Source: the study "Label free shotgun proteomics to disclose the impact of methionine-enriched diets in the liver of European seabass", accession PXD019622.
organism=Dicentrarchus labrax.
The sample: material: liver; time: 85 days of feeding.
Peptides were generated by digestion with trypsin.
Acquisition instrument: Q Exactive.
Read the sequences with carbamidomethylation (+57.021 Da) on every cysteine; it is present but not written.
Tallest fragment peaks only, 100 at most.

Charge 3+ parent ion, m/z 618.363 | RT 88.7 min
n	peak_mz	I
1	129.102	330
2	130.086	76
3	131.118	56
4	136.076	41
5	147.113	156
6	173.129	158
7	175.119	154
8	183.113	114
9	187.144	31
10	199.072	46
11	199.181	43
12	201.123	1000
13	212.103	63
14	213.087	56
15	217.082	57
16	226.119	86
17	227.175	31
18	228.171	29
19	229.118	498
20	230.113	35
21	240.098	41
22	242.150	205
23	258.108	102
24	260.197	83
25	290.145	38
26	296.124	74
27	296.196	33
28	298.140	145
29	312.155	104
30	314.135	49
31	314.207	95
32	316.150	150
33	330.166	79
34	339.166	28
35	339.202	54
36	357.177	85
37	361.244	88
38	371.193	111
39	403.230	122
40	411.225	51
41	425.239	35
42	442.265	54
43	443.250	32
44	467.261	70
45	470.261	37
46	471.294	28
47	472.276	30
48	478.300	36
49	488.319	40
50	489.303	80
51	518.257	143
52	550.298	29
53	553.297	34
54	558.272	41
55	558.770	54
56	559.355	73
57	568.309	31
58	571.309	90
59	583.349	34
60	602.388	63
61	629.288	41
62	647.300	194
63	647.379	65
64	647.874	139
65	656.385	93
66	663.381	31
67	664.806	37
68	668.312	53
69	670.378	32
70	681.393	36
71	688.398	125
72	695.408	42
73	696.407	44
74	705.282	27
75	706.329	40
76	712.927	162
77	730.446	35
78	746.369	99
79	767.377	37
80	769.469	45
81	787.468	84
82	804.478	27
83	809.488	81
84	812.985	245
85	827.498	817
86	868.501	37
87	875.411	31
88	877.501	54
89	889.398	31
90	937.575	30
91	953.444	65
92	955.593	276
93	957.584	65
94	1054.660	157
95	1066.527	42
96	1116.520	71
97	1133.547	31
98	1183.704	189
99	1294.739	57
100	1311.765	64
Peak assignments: 201.123: a2 | 827.498: y7 | 229.118: b2 | 129.102: y1-18 | 955.593: y8 | 812.985: y14^2+ | 242.150: LQ internal | 1183.704: y10 | 712.927: y12^2+ | 1054.660: y9 | 147.113: y1 | 316.150: b3 | 298.140: b3-18 | 647.874: y11-17^2+ | 371.193: LQE internal | 312.155: ESL-18 internal | 258.108: QE internal | 314.207: SLL internal | 656.385: y11^2+ | 361.244: y3 | 226.119: PQ internal | 357.177: QEV internal | 260.197: y2 | 809.488: y7-18 | 489.303: y4 | 330.166: ESL internal | 130.086: y1-17 | 467.261: PQIQ internal | 647.379: y11-18^2+ | 1311.765: y11 | 602.388: y5 | 212.103: QT-18 internal | 1294.739: y11-17 | 217.082: ES internal | 877.501: y15^2+ | 442.265: SLLQ internal | 339.202: PQI internal | 411.225: b4-18 | 199.072: ES-18 internal | 769.469: y13^2+ | 199.181: LL-28 internal | 240.098: QE-18 internal | 470.261: LQEV internal | 868.501: y15-18^2+ | 478.300: y8^2+ | 681.393: PQIQTL internal | 230.113: QT internal | 730.446: y6 | 583.349: y10-18^2+ | 296.196: SLL-18 internal | 670.378: b6 | 443.250: ESLL internal | 227.175: LL internal | 568.309: PQIQT internal | 937.575: y8-18 | 472.276: y4-17 | 228.171: VK internal | 339.166: QEV-18 internal | 471.294: y4-18 | 804.478: y14-17^2+
Candidate sequences:
* VESLLQEVKPQIQTLK [secure]
Modifications: none; Calculated monoisotopic mass: 1852.0670 Da; Share of listed intensity explained: 73%; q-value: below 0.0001; Protein: Proteasome activator complex subunit 1 (psme1, A0A8C4DS45); Protein positions: 113-128; Protein's organism: Dicentrarchus labrax; Measured neutral mass: 1852.067 Da